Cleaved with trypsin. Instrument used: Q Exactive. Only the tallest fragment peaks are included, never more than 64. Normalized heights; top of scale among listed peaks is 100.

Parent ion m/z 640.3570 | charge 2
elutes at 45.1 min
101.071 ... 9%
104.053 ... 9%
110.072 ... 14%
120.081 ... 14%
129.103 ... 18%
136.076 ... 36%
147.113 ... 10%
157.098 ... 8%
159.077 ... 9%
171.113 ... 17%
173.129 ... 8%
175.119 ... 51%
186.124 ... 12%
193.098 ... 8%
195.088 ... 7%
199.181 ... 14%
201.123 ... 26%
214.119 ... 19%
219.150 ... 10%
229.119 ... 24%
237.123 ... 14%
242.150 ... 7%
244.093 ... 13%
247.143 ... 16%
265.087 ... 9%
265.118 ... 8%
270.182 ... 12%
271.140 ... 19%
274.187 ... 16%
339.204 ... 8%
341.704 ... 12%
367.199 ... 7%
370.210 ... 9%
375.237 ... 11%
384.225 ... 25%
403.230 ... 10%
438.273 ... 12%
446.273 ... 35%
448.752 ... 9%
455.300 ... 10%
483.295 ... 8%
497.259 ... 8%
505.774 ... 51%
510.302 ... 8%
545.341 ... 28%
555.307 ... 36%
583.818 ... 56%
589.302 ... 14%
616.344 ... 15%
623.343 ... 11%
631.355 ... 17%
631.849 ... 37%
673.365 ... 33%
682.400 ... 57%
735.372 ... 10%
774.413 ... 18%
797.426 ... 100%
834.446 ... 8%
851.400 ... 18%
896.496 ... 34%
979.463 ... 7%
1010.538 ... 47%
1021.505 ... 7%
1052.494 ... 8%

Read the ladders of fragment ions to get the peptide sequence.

Converting the precursor at m/z 640.3570 (2+) to neutral mass gives 1278.699 Da.

y series, C-terminal residue first, counted from water plus a proton (19.018):
y1 175.119: +156.101 = R
y2 274.187: +99.068 = V
y3 375.237: +101.050 = T
y4 446.273: +71.036 = A
y5 545.341: +99.068 = V
y6 682.400: +137.059 = H
y7 797.426: +115.026 = D
y8 896.496: +99.070 = V
y9 1010.538: +114.042 = N
MH+ - last y ion: 269.17 = a mass that would fit L/I + R

With a proton (1.007) as the starting point, the b ladder from the N-terminus reads:
b2 171.113: +170.106 = a mass that would fit A + V, or G + L/I
b3 270.182: +99.069 = V
b4 384.225: +114.043 = N
b5 483.295: +99.070 = V
b ion 834.446: +351.151 = an open gap

Partial sequence: [170.106]VNVDHVATVR.

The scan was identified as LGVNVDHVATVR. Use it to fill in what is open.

LG weighs 170.106, for the gap of 170.106.
Its calculated mass is 1278.704 Da, and the precursor gives 1278.699.

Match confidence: very high
Assignments: 797.426 -> y7+, 682.400 -> y6+, 583.818 -> y11++, 175.119 -> y1+, 505.774 -> y9++, 1010.538 -> y9+, 631.849 -> precursor-NH3++, 555.307 -> y10++, 446.273 -> y4+, 896.496 -> y8+, 545.341 -> y5+, 201.123 -> internal-TV, 384.225 -> b4+, 214.119 -> internal-VN, 271.140 -> internal-GVN, 129.103 -> internal-GV-CO, 631.355 -> precursor-H2O++, 171.113 -> b2+, 274.187 -> y2+, 110.072 -> imm. H, 341.704 -> y6++, 270.182 -> b3+, 186.124 -> internal-VN-CO, 375.237 -> y3+, 455.300 -> a5+, 448.752 -> y8++, 370.210 -> internal-GVNV, 173.129 -> internal-TV-CO, 157.098 -> internal-GV, 497.259 -> y9-NH3++, 483.295 -> b5+, 834.446 -> b8+, 367.199 -> b4-NH3+